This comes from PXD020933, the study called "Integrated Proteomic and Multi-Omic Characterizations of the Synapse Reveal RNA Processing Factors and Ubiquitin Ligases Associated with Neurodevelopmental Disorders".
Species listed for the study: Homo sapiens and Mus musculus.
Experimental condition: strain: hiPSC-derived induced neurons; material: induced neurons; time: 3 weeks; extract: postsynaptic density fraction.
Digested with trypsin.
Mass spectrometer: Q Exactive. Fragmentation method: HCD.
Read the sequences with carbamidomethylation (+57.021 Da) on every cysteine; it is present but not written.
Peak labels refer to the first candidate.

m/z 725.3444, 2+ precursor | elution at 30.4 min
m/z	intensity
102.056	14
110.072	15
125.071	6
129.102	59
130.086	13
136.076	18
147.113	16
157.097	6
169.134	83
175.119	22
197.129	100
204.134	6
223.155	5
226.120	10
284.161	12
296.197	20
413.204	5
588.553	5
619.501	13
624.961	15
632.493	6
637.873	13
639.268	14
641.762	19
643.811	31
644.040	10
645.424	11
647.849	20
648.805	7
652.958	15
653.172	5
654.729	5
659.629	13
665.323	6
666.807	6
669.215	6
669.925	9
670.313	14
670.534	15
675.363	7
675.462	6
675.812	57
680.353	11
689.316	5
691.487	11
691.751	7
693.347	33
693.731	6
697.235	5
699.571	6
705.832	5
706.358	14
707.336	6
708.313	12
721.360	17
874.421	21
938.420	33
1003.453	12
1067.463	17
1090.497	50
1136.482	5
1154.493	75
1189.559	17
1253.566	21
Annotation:
- 102.056: imm E
- 169.134: a2
- 175.119: y1
- 197.129: b2
- 284.161: int. PVS
- 296.197: b3
- 413.204: int. PVSE
- 643.811: y12-CH4SO 2+
- 666.807: y12-H2O 2+
- 675.812: y12 2+
- 693.347: parent-CH4SO 2+
- 721.360: y6
- 874.421: y8-CH4SO
- 938.420: y8
- 1067.463: y9
- 1090.497: y10-CH4SO
- 1136.482: y10-H2O
- 1154.493: y10
- 1189.559: y11-CH4SO
- 1253.566: y11
Putative peptide: VPVSEGCSQALM(+15.99)R, secure, 99%
Chemical formula: C58H100N18O21S2; Mass error: -0.6 ppm; Intensity explained: 57%; Bonds covered: 7 of 12; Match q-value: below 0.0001; Protein: Glypican-2 (GPC2, Q8N158); Protein's organism: Homo sapiens